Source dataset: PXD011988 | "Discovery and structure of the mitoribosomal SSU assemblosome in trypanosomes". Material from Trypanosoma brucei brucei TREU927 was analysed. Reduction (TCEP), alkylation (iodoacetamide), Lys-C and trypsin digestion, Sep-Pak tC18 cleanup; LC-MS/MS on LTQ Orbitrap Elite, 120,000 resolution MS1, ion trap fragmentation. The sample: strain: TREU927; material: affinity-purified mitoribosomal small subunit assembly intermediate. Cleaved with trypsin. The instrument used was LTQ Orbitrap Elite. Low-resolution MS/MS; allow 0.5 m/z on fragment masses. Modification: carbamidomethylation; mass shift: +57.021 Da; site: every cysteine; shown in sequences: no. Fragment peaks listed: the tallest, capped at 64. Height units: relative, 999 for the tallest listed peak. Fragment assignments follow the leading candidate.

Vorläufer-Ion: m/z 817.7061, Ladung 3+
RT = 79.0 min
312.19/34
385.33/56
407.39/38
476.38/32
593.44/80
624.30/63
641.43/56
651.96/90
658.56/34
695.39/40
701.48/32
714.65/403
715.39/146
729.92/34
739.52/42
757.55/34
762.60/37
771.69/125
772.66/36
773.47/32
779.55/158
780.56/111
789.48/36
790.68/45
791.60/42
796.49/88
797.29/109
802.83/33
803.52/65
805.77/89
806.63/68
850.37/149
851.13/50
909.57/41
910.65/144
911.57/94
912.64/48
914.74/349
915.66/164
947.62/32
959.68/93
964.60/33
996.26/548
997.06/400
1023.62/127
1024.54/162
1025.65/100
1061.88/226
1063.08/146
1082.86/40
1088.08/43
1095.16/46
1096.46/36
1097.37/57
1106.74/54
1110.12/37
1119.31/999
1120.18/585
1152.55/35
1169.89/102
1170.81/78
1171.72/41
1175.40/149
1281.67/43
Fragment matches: 407.39 [y3+ +FLK]; 593.44 [y4+ +W]; 779.55 [y5+ +W]; 910.65 [y6+ +M]; 1023.62 [y7+ +L]; 714.65 [y10++ +PCM[Oxidation]]; 850.37 [y12++ +RD]; 914.74 [y13++ +E]; 996.26 [y14++ +Y]; 1061.88 [y15++ +M]; 1119.31 [y16++ +D]; 1169.89 [y17++ +T]; 624.30 [b5+]; 909.57 [b7+ +ER]; 1024.54 [b8+ +D]; 1281.67 [b10+ +PC]; 641.43 [b10++]; 771.69 [b12++ +M[Oxidation]L]; 1096.46 [b16++]; 312.19 [b3-H2O+]; 911.57 [y6+ isotope]; 1025.65 [b8+ isotope]
Proposed peptide: LTDMYERDPCM[Oxidation]LMWWFLK, 0.98
PTMs: oxidation on M11 | Chemical formula: C112H163N25O29S4 | Precursor error: +1.4 ppm | Intensity explained: 54% | Bonds covered: 15 of 17 | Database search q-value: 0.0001 | Source protein: 50S ribosomal protein L13, putative (Tb04.5E12.380, Q580D5) | Species: Trypanosoma brucei